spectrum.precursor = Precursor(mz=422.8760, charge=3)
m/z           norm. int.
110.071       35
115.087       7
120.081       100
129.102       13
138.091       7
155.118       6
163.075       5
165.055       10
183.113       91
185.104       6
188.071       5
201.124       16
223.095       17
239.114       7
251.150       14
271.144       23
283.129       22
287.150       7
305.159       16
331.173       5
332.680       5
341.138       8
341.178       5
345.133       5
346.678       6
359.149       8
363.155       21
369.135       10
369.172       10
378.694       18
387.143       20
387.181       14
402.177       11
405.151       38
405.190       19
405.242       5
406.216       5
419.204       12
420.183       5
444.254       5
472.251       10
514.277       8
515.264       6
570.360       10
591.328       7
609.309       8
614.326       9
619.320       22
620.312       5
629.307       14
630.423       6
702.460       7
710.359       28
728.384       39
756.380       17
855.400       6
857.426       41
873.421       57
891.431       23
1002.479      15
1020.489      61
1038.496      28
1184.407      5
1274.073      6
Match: EVFRDSLHTY
P(correct): 0.99
Other candidates: none close
Modified residues: none; Intensity explained: 38%; Bond coverage: 5 of 9; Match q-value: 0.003; From protein: Pleckstrin homology domain-containing family A member 6 (PLEKHA6, Q9Y2H5); Protein's organism: Homo sapiens; Order taken from the database: E1-V2, R4-D5, S6-L7, T9-Y10
Interpreted peaks: 110.071 imm H | 120.081 imm F | 201.124 a2 | 283.129 y2 | 402.177 y3-H2O | 419.204 int(FRD) | 420.183 y3 | 472.251 int(RDSL) | 514.277 b4-H2O | 515.264 b4-NH3 | 620.312 y5 | 629.307 b5-H2O | 873.421 y7-H2O | 891.431 y7 | 1020.489 y8-H2O | 1038.496 y8

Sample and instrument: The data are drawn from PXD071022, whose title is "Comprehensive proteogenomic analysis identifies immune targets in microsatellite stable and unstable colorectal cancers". The sample was taken from Homo sapiens. Recorded for this sample: material: primary tumor tissue (large intestine); clinical group: colorectal adenocarcinoma; extract: HLA class I peptides (W6/32 immunoprecipitation). No protease digestion was performed before the peptides were measured. The instrument used was Orbitrap Ascend.